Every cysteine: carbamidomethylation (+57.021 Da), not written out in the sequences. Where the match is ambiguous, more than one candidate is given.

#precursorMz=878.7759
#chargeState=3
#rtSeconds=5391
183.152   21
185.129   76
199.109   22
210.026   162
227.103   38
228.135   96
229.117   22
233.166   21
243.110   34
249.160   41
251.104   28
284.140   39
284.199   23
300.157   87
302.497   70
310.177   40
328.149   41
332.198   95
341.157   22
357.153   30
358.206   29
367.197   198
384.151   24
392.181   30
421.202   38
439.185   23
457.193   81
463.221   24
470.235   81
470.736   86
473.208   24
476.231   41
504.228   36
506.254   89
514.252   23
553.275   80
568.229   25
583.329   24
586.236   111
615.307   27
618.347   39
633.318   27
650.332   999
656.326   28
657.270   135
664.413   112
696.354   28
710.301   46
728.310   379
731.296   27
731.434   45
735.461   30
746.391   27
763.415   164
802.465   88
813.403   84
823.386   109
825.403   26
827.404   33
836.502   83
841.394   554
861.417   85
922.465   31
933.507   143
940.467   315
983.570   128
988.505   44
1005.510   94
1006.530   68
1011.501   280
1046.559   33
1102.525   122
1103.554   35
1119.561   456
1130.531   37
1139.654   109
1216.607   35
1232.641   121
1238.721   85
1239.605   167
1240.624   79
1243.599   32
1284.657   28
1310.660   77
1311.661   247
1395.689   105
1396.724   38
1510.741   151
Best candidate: PETEEAALVAIDYINQNLPWGYK
Match probability: 99%
PTMs: none
Calculated mass: 2633.3013 Da
Intensity explained: 65%
From protein: Alpha-2-HS-glycoprotein (AHSG, P02765)
Position in protein: 35-57
Precursor neutral mass: 2633.306 Da
Termini: one end was not made by the enzyme
Identified fragments:
m/z 185.129: int. AL
m/z 199.109: a2
m/z 227.103: b2
m/z 228.135: int. IN
m/z 229.117: int. ID
m/z 243.110: int. NQ
m/z 284.140: int. PW
m/z 284.199: int. ALV
m/z 300.157: a3
m/z 310.177: y2
m/z 328.149: b3
m/z 357.153: int. NQN
m/z 367.197: y3
m/z 392.181: int. IDY
m/z 439.185: b4-H2O
m/z 457.193: b4
m/z 463.221: int. AIDY
m/z 470.235: int. INQN
m/z 504.228: int. PWGY
m/z 553.275: y4
m/z 568.229: b5-H2O
m/z 586.236: b5
m/z 650.332: y5
m/z 657.270: b6
m/z 710.301: b7-H2O
m/z 728.310: b7
m/z 746.391: y6-NH3
m/z 763.415: y6
m/z 813.403: a8
m/z 823.386: b8-H2O
m/z 841.394: b8
m/z 940.467: b9
m/z 1005.510: y8
m/z 1011.501: b10
m/z 1102.525: y9-NH3
m/z 1119.561: y9
m/z 1232.641: y10
m/z 1239.605: b12
m/z 1510.741: y12

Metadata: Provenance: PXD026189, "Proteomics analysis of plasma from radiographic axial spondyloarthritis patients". Origin (species): Homo sapiens. Sample details: material: depleted plasma; time: baseline; treatment: none (pre-treatment); clinical group: axial spondyloarthritis, responder. Peptides were generated by digestion with trypsin. Acquired on Q Exactive HF.